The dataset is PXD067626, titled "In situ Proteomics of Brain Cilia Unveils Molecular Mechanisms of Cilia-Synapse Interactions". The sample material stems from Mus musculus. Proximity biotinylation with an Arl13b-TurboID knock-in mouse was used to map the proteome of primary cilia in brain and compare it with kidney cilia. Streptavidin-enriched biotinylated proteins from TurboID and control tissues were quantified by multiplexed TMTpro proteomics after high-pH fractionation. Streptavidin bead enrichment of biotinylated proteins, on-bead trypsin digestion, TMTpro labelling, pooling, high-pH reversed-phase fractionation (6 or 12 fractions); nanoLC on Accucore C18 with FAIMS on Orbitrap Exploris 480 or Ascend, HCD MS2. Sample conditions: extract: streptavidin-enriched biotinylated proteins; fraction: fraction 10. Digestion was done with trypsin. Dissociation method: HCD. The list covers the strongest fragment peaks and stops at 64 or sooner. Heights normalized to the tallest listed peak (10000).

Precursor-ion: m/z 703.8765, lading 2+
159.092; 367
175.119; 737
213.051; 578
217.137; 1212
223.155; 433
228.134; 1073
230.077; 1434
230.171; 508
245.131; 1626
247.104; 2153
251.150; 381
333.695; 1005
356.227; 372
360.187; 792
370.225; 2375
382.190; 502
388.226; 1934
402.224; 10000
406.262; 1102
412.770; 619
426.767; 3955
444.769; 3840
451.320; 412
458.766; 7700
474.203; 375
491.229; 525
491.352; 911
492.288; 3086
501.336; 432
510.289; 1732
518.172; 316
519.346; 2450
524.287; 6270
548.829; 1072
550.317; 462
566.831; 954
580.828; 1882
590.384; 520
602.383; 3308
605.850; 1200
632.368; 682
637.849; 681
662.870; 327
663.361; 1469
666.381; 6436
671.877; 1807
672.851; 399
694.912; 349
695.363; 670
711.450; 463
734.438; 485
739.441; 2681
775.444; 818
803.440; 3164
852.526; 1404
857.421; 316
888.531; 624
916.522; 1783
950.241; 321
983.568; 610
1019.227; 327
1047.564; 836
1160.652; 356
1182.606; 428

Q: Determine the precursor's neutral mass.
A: 1405.738 Da, where the mass equals 2 times (m/z − 1.00728).

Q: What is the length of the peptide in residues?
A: It has 9 residues.

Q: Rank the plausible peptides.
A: (+304.21)-TIM(+15.99)HLMINN - high

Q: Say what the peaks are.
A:
- y2, 247.104
- y3, 360.187
- y4, 491.229
- b1, 406.262
- b2, 519.346
- b3, 666.381
- b4, 803.440
- b4++, 402.224
- b5, 916.522
- b5++, 458.766
- b6, 1047.564
- b6++, 524.287
- b7, 1160.652
- b7++, 580.828
- b8++, 637.849
- y2-NH3, 230.077
- y4-NH3, 474.203
- b2-H2O, 501.336
- b3-CH4SO, 602.383
- b4-CH4SO, 739.441
- b5-CH4SO, 852.526
- b6-CH4SO, 983.568
- a2, 491.352
- a4, 775.444
- a5, 888.531
- prec-CH4SO++, 671.877
- prec-NH3++, 695.363
- int(LM-CO), 217.137
- int(HL-CO), 223.155
- int(IN), 228.134
- int(LM), 245.131
- int(HL), 251.150
- int(HLM), 382.190

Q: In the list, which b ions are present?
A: b1, b2, b3, b4, b5, b6, b7 and b8.

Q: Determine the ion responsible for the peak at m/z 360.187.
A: m/z 360.187: y3, the last 3 residues (INN), charge 1+.